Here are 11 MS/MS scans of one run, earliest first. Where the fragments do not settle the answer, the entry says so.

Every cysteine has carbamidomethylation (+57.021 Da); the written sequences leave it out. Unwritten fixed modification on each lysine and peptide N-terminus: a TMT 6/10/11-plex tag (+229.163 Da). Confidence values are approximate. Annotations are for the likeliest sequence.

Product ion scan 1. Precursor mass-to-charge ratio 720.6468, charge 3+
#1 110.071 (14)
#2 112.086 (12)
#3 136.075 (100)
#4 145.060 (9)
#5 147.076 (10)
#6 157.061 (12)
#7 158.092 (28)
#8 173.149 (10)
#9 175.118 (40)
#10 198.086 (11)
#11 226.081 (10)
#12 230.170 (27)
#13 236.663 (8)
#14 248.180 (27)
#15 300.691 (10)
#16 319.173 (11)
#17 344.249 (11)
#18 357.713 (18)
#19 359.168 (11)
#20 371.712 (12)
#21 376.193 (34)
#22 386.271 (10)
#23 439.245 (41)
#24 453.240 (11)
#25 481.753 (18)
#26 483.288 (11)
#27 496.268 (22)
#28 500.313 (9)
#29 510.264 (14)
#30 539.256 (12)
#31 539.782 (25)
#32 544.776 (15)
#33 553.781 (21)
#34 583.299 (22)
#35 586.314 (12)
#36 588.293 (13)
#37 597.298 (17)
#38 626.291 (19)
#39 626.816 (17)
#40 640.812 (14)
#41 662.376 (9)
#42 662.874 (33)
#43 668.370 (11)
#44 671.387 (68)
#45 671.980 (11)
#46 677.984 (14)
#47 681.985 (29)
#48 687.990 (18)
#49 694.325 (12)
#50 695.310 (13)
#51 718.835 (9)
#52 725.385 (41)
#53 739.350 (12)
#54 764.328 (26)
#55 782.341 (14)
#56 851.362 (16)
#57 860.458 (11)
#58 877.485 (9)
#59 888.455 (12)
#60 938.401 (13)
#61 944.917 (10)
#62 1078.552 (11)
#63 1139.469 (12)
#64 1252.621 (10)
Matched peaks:
y1 +R	175.118
y3 +SG	319.173
y4 +G	376.193
y5 +Y	539.256
y6 +S	626.291
b1 +R	386.271
b2 +N	500.313
b5^2 +QGG	371.712
b6^2 +Y	453.240
b7^2 +G	481.753
b8^2 +G	510.264
b9^2 +S	553.781
b10^2 +S	597.298
b11^2 +S	640.812
y1-NH3	158.092
y4-NH3	359.168
y7-H3PO4	695.310
y8-H3PO4	782.341
b2-NH3	483.288
b4-NH3	668.370
b5-NH3	725.385
b6-NH3	888.455
b9-H2O^2	544.776
b10-H2O^2	588.293
b13-H3PO4^2	718.835
precursor-H3PO4^3	687.990
internal-GS	145.060
imm R-NH3	112.086
imm Y	136.075
intact tag	230.170
Match: RNQGGYGGSSSSS(ph)SYGSGR
Assignment confidence: 90%
Alternative assignments: RNQGGYGGSSSS(ph)SSYGSGR (prob. 5%)
Localization is not certain.

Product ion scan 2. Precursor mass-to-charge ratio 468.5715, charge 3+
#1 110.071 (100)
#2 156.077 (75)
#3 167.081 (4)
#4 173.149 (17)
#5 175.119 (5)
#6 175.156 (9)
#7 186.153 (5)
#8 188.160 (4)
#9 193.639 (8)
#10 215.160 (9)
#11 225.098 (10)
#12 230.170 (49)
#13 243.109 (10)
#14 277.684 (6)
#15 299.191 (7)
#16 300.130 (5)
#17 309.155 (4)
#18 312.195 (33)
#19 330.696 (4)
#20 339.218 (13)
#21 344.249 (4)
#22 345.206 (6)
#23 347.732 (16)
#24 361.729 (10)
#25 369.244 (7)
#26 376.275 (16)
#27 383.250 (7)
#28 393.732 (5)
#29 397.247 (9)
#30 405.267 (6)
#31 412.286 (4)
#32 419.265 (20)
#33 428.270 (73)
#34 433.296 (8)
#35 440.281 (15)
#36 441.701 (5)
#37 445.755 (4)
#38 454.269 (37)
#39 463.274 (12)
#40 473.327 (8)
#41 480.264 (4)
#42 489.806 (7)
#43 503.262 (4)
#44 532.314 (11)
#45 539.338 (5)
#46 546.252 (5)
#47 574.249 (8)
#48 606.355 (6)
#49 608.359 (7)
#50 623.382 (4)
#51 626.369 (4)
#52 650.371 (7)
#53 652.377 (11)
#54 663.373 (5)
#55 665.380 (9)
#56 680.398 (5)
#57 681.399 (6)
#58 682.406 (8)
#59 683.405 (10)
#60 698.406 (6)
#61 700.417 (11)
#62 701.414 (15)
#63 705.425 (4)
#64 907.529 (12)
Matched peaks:
y1 +H	156.077
y2 +S	243.109
y3 +G	300.130
b1^2 +R	193.639
b3^2 +AP	277.684
b7^2	503.262
y2-H2O	225.098
b2-NH3	440.281
b4-H3PO4	623.382
b4-H3PO4^2	312.195
b5-H3PO4^2	361.729
b6-H3PO4^2	397.247
b7-H3PO4	907.529
b7-H3PO4^2	454.269
b9-H3PO4^2	532.314
imm H	110.071
intact tag	230.170
Match: RAPS(ph)VANVGSH
Assignment confidence: 98%

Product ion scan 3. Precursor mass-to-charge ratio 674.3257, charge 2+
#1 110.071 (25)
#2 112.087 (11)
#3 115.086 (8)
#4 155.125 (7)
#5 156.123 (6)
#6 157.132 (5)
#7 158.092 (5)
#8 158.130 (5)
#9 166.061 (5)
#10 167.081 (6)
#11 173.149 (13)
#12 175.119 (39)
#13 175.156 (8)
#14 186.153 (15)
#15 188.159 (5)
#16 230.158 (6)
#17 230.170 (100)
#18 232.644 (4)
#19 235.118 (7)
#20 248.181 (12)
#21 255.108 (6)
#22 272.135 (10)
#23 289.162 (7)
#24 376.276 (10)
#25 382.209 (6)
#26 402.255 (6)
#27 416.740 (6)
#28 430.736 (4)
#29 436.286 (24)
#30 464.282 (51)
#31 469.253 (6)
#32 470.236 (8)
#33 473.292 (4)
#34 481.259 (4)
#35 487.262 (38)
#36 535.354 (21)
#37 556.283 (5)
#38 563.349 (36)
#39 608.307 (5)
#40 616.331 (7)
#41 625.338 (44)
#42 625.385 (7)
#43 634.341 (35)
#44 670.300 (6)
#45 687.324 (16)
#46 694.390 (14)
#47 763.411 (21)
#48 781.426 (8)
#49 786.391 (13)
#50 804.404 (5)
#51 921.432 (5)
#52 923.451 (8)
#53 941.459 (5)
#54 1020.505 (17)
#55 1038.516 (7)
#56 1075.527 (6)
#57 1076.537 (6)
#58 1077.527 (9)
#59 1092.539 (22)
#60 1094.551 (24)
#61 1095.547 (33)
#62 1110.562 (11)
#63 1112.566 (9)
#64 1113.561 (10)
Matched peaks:
y1 +R	175.119
y2 +N	289.162
y4 +PT	487.262
b2 +PH	464.282
b3 +V	563.349
b4 +M	694.390
y1-NH3	158.092
y2-NH3	272.135
y4-H2O	469.253
y4-NH3	470.236
y5-H3PO4	556.283
y6-H3PO4	687.324
y7-H3PO4	786.391
y8-H3PO4	923.451
b5-H3PO4	763.411
b5-H3PO4^2	382.209
b6-H3PO4^2	430.736
b7-H3PO4^2	481.259
a2	436.286
a3	535.354
precursor-H3PO4^2	625.338
imm H	110.071
imm R-NH3	112.087
intact tag	230.170
Match: PHVMS(ph)PTNR
Assignment confidence: 99%

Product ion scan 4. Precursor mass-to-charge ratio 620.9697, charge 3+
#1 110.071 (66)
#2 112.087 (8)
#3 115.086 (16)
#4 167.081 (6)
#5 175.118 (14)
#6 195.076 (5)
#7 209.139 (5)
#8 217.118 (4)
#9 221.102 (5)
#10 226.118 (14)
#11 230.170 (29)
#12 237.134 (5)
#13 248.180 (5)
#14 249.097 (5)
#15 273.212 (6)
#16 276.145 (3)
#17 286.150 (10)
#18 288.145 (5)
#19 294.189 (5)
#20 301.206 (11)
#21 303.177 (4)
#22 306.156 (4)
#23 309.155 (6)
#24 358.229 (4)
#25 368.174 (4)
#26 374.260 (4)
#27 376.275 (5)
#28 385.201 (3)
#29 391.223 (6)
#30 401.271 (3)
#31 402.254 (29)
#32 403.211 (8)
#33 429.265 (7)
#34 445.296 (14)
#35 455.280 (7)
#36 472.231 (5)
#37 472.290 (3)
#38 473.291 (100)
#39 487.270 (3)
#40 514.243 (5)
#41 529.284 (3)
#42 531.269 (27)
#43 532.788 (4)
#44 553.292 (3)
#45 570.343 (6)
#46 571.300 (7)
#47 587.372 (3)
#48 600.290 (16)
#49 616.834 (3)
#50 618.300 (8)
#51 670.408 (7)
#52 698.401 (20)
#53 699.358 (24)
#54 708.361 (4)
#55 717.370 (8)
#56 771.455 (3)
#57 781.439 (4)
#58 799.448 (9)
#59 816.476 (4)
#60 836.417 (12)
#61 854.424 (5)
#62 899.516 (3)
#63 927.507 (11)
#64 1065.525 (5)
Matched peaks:
y2 +RQ	303.177
y4 +PM	531.269
b1 +A	301.206
b2 +T	402.254
b3 +A	473.291
b4 +P	570.343
b5 +Q	698.401
b6 +T	799.448
b7 +Q	927.507
b8^2 +H	532.788
y2-NH3	286.150
y4-NH3	514.243
y5-H3PO4	600.290
y6-H3PO4	699.358
y7-H3PO4	836.417
y9-H3PO4	1065.525
b3-H2O	455.280
b6-H2O	781.439
b10-H3PO4^2	616.834
a1	273.212
a2	374.260
a3	445.296
a5	670.408
a6	771.455
a7	899.516
internal-HV-CO	209.139
internal-PQ	226.118
internal-HV	237.134
internal-MR	288.145
internal-PMR	385.201
imm H	110.071
imm R-NH3	112.087
intact tag	230.170
Match: ATAPQTQHVS(ph)PMRQ
Assignment confidence: 99%

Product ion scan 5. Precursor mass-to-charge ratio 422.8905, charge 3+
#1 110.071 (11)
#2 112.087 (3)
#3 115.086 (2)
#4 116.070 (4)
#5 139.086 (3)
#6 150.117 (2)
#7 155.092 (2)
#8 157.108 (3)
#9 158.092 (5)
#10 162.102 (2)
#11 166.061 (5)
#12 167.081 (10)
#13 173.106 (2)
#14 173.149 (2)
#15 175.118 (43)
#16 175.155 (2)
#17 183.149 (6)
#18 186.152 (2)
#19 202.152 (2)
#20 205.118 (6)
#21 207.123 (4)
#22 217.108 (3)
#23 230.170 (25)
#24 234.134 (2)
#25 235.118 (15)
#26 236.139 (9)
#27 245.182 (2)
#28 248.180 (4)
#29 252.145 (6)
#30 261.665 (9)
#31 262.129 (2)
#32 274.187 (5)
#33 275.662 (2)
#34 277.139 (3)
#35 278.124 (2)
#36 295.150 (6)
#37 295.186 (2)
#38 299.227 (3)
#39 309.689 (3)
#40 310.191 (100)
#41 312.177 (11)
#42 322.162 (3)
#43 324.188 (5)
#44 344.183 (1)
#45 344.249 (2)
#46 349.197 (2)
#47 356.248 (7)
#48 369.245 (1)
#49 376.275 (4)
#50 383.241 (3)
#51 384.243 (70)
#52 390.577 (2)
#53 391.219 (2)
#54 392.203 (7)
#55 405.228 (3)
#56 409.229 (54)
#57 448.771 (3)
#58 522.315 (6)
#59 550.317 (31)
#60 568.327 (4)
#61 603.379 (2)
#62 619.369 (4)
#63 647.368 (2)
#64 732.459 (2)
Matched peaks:
y1 +R	175.118
y2 +H	312.177
y3 +P	409.229
y3^2	205.118
y4 +L	522.315
y5 +P	619.369
b2 +PG	384.243
y1-H2O	157.108
y1-NH3	158.092
y2-NH3	295.150
y3-H2O	391.219
y3-NH3	392.203
b4-H3PO4	550.317
b5-H3PO4	647.368
a1	299.227
a2	356.248
internal-PH-CO	207.123
internal-PH	235.118
imm H	110.071
imm R-NH3	112.087
intact tag	230.170
Match: PGPS(ph)PLPHR
Assignment confidence: 99%

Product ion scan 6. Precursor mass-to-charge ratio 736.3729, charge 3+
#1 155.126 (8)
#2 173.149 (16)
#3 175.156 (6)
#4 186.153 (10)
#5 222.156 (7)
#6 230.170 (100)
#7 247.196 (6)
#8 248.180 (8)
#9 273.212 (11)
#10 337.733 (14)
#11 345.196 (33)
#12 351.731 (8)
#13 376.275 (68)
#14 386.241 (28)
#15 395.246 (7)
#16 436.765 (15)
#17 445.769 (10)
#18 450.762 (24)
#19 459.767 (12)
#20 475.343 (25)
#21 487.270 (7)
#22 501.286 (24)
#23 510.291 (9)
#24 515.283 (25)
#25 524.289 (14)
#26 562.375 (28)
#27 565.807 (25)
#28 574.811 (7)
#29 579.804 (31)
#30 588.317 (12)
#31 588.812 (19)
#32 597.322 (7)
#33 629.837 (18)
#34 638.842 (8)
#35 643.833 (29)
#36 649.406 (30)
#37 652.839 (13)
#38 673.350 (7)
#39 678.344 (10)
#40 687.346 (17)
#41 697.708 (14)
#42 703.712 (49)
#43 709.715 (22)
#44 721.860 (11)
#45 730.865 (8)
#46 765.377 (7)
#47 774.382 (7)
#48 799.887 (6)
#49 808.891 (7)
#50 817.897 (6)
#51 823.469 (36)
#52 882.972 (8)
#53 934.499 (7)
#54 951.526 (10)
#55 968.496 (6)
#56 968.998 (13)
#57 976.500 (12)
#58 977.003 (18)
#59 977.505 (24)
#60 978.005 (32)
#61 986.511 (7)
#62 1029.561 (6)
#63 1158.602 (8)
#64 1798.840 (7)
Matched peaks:
y1 +K	376.275
y2 +V	475.343
y3 +S	562.375
y4 +S	649.406
y6 +SS	823.469
y7 +Q	951.526
b1 +D	345.196
b2^2 +K	351.731
y7-NH3	934.499
y12-H3PO4^2	882.972
b3-H3PO4^2	386.241
b4-H3PO4^2	450.762
b5-H3PO4	1029.561
b5-H3PO4^2	515.283
b6-H3PO4	1158.602
b6-H3PO4^2	579.804
b7-H3PO4^2	643.833
b8-H3PO4^2	687.346
b9-H3PO4^2	730.865
b10-H3PO4^2	774.382
b11-H3PO4^2	817.897
precursor-H3PO4^3	703.712
intact tag	230.170
Match: DKS(ph)EEEQSSSSVK
Assignment confidence: 99%

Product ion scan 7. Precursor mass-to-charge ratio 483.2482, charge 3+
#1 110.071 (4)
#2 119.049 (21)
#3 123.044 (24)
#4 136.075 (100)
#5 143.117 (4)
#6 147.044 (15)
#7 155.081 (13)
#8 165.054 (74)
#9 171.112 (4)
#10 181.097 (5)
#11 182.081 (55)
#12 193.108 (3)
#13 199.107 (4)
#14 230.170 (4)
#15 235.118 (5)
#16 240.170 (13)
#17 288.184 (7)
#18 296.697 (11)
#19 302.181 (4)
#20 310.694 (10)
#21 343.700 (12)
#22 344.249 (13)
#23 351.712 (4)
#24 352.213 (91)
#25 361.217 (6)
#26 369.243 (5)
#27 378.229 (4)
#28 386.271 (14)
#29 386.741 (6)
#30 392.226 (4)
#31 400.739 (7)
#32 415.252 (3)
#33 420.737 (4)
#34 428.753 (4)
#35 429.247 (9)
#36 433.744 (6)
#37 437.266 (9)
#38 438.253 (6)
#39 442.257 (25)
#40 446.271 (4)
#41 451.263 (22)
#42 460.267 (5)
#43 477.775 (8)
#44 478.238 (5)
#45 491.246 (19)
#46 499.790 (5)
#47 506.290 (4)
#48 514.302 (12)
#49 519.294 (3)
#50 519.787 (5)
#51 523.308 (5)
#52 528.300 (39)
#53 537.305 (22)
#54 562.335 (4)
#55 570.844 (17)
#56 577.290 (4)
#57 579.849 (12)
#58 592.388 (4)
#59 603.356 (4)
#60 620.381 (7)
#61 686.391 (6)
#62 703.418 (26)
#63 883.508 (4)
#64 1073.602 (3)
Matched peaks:
y1 +Y	182.081
b1 +R	386.271
b3 +PH	620.381
b3^2	310.694
b8^2	577.290
b3-NH3	603.356
b3-NH3^2	302.181
b4-H3PO4	703.418
b4-H3PO4^2	352.213
b5-H3PO4^2	400.739
b6-H3PO4^2	451.263
b6-H2O^2	491.246
b7-H3PO4^2	499.790
b8-H3PO4^2	528.300
a3	592.388
internal-GI-CO	143.117
internal-PG	155.081
internal-GI	171.112
internal-PT-H2O	181.097
internal-PT	199.107
internal-PH	235.118
imm H	110.071
imm Y	136.075
intact tag	230.170
Match: RPHT(ph)PTPGIY
Assignment confidence: 90%

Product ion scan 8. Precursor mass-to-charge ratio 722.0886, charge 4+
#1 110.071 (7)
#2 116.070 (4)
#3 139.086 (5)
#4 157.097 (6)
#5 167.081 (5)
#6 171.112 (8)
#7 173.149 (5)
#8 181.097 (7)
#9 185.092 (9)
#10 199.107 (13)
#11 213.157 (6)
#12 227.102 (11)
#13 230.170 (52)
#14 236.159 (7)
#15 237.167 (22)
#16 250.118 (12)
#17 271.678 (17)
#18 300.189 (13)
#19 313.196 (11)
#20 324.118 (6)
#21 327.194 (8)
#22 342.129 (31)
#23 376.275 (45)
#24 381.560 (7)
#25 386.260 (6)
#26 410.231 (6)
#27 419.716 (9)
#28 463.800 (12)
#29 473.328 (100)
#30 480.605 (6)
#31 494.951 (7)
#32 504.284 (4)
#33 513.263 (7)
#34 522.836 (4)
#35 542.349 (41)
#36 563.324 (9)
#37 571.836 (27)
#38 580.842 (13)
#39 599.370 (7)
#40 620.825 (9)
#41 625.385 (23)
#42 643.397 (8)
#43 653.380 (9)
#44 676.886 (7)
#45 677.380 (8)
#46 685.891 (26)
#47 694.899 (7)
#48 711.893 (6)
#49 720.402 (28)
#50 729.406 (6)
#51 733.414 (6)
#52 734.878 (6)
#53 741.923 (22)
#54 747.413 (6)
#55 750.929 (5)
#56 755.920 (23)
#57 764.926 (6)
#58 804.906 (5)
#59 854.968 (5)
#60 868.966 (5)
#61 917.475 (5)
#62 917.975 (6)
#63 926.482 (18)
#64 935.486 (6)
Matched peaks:
y1 +K	376.275
y2 +P	473.328
y2^2	237.167
b6^2	620.825
b8^2 +LD	734.878
y3-H3PO4	542.349
y3-H3PO4^2	271.678
b4-H3PO4^2	463.800
b6-H3PO4^2	571.836
b8-H3PO4^2	685.891
b9-H3PO4^2	729.406
b10-H3PO4^2	764.926
b10-H2O^2	804.906
b13-H3PO4^2	935.486
internal-PE-CO	199.107
internal-PE	227.102
internal-PED-H2O	324.118
internal-PED	342.129
intact tag	230.170
Match: RKNS(ph)TDLDSAPEDPT(ph)S(ph)PK
Assignment confidence: 55%
Alternative assignments: RKNS(ph)TDLDS(ph)APEDPTS(ph)PK (prob. 40%)
Localization is not certain.

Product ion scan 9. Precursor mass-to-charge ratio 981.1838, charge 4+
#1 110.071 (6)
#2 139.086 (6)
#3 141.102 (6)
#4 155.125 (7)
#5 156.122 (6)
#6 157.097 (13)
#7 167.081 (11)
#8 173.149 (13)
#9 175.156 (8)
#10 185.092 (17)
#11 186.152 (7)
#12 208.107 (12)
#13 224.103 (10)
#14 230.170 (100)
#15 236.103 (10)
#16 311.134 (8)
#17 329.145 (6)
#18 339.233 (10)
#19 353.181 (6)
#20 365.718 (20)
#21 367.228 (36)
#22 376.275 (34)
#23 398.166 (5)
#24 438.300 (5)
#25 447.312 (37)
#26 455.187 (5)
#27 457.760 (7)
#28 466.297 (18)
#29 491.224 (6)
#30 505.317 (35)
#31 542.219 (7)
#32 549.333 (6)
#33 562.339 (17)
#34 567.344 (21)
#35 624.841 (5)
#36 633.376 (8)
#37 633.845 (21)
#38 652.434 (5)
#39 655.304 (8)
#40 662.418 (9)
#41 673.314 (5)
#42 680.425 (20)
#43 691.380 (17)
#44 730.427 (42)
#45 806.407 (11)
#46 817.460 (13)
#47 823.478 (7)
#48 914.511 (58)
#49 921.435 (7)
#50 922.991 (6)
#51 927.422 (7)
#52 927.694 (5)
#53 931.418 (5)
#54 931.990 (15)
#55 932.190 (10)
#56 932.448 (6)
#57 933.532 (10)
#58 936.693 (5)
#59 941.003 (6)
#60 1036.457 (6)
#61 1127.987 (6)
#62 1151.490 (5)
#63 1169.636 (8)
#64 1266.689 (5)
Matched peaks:
y1 +K	376.275
y2 +E	505.317
y4 +AD	691.380
y5 +D	806.407
y6 +D	921.435
y7 +D	1036.457
y8 +D	1151.490
y12^2	927.422
b1 +H	367.228
b2 +V	466.297
b3 +T	567.344
b4 +L	680.425
b3-H2O	549.333
b4-H2O	662.418
b7-H3PO4	933.532
a1	339.233
a2	438.300
a4	652.434
imm H	110.071
intact tag	230.170
Match: HVTLPSS(ph)PRSNT(ph)PMGDKDDDDDDDADEK with an M+2 precursor
Assignment confidence: 45%
Alternative assignments: HVTLPSS(ph)PRS(ph)NTPMGDKDDDDDDDADEK with an M+2 precursor (prob. 20%); HVTLPS(ph)SPRSNT(ph)PMGDKDDDDDDDADEK with an M+2 precursor (prob. 10%); HVTLPSSPRS(ph)NT(ph)PMGDKDDDDDDDADEK with an M+2 precursor (prob. 5%); other (prob. 20%)
Localization is not certain.

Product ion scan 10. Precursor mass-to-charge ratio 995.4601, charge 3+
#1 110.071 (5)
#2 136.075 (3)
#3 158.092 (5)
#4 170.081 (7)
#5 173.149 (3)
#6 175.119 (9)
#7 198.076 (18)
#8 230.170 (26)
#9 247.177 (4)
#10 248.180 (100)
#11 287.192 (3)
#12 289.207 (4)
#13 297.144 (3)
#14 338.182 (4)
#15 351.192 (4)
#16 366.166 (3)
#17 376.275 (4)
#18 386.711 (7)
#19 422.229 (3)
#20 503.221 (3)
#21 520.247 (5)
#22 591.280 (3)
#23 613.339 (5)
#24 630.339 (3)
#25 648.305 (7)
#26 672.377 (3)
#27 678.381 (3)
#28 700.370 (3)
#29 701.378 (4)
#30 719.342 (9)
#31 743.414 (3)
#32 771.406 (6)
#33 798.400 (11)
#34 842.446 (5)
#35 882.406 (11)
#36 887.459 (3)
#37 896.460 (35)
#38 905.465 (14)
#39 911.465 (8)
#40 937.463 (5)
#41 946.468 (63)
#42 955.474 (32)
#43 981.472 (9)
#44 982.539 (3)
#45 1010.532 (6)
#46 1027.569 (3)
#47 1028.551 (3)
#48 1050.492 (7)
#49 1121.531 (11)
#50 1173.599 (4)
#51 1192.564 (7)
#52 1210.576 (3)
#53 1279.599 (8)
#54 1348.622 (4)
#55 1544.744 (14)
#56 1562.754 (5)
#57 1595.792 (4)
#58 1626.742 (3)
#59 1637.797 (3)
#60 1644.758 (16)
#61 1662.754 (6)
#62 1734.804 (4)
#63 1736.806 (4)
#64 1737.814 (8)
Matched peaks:
y1 +R	175.119
y2 +Y	338.182
b1 +G	287.192
b6	630.339
b7 +A	701.378
y1-NH3	158.092
imm H	110.071
imm Y	136.075
intact tag	230.170
Match: GGGSAAAAAAAAASGGGVSPDNSIEHS(ph)DYR with an M+1 precursor
Assignment confidence: 25%
Alternative assignments: GGGSAAAAAAAAASGGGVS(ph)PDNSIEHSDYR with an M+1 precursor (prob. 20%); GGGSAAAAAAAAASGGGVSPDNS(ph)IEHSDYR with an M+1 precursor (prob. 10%); GGGSAAAAAAAAAS(ph)GGGVSPDNSIEHSDYR with an M+1 precursor (prob. 5%); other (prob. 40%)
Localization is not certain.

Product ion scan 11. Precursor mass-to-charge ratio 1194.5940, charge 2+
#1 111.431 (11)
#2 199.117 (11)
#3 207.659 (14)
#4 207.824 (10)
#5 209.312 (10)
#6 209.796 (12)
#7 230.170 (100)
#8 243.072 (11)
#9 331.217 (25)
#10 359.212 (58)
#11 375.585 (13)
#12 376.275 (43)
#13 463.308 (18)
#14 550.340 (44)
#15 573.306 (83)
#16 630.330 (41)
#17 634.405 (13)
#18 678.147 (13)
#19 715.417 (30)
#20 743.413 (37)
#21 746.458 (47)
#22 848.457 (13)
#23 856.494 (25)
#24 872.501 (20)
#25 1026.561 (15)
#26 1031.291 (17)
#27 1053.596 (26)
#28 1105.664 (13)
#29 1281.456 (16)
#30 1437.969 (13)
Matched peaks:
y1 +K	376.275
y2 +S	463.308
y3 +S	550.340
y5 +PV	746.458
b1 +E	359.212
b3 +VD	573.306
b4 +G	630.330
b5 +L	743.413
b6 +L	856.494
y7-H3PO4	872.501
b8-H2O	1026.561
a1	331.217
a5	715.417
intact tag	230.170
Match: EVDGLLTSEPM(ox)GS(ph)PVSSK with an M+1 precursor
Assignment confidence: 95%

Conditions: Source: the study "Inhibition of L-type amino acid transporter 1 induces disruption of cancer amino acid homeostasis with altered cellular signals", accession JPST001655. The material is from Homo sapiens. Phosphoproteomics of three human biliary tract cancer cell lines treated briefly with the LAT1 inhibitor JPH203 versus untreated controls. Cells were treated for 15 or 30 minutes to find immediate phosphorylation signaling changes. Sample conditions: material: biliary tract cancer cells; strain: KKU-100; time: 15 min; extract: Fe(III)-IMAC phosphopeptide enrichment. The proteins underwent trypsin digestion. Recorded on Q Exactive.